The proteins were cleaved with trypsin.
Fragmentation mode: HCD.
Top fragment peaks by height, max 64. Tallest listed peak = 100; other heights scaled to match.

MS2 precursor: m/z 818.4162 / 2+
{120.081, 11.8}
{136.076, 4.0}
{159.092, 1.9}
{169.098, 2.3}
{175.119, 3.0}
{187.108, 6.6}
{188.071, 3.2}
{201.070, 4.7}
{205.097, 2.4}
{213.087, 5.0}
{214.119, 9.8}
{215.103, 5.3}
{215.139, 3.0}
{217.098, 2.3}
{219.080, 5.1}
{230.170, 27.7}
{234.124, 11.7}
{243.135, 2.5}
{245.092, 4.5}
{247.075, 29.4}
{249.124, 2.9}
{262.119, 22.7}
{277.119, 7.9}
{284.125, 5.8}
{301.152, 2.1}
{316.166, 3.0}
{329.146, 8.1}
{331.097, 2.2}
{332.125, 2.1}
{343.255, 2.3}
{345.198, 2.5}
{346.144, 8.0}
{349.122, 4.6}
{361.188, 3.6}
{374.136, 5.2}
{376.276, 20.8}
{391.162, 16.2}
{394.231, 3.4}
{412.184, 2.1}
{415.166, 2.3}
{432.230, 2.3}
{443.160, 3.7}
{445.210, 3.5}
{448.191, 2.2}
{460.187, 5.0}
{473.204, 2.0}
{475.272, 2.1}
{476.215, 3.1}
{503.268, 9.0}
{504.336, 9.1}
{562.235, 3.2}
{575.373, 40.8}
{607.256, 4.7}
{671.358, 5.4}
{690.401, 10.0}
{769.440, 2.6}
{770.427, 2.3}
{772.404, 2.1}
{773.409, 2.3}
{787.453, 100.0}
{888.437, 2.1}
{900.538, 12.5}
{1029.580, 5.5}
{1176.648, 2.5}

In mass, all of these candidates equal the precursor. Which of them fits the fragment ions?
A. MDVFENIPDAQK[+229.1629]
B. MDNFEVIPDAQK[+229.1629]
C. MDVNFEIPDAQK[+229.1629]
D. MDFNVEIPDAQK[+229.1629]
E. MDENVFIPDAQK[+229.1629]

Candidate C, MDVNFEIPDAQK[+229.1629].

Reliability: 99%
Explained peaks: 376.276: y1, 504.336: y2, 575.373: y3, 690.401: y4, 787.453: y5, 900.538: y6, 1029.580: y7, 1176.648: y8, 247.075: b2, 346.144: b3, 460.187: b4, 607.256: b5, 769.440: y5-18, 770.427: y5-17, 443.160: b4-17, 219.080: a2, 187.108: int. DV-28, 213.087: int. PD, 214.119: int. VN, 215.103: int. DV, 215.139: int. EI-28, 234.124: int. NF-28, 243.135: int. EI, 249.124: int. FE-28, 262.119: int. NF, 277.119: int. FE, 284.125: int. PDA, 329.146: int. DVN, 361.188: int. VNF, 391.162: int. NFE, 412.184: int. PDAQ, 476.215: int. DVNF, 120.081: F immonium, 230.170: cleaved tag